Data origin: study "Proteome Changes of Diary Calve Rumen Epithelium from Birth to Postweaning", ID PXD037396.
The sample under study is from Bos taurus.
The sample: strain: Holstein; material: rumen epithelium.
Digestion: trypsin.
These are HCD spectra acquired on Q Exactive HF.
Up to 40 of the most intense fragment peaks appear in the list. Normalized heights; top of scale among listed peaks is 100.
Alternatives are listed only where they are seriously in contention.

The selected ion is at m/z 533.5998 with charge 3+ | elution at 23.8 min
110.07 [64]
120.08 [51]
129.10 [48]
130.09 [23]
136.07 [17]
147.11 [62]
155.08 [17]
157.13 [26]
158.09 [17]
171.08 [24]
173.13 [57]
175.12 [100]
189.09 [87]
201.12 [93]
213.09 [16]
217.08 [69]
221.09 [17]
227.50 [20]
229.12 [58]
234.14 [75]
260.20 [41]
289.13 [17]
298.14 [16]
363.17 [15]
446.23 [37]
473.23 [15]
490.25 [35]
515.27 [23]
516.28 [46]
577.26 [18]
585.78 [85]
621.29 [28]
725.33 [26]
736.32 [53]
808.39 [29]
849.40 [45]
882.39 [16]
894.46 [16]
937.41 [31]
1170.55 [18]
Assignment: VESLPGAHGTGFPDSK, probability 90%
Modifications: none
Precursor mass error: +2.5 ppm
Matched intensity: 57%
Bonds covered: 7 of 15
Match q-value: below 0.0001
Protein match: F-box only protein 6 (FBXO6, Q3SX24)
Location: 106-121
Taxon: Bos taurus
Assigned peaks: 147.11 is y1+, 234.14 is y2+, 446.23 is y4+, 808.39 is y8+, 473.23 is y9++, 1170.55 is y12+, 585.78 is y12++, 229.12 is b2+, 129.10 is y1-H2O+, 130.09 is y1-NH3+, 577.26 is y12-NH3++, 298.14 is b3-H2O+, 201.12 is a2+, 155.08 is internal PG, 189.09 is internal ES-CO, 213.09 is internal PD, 217.08 is internal ES, 110.07 is immonium H, 120.08 is immonium F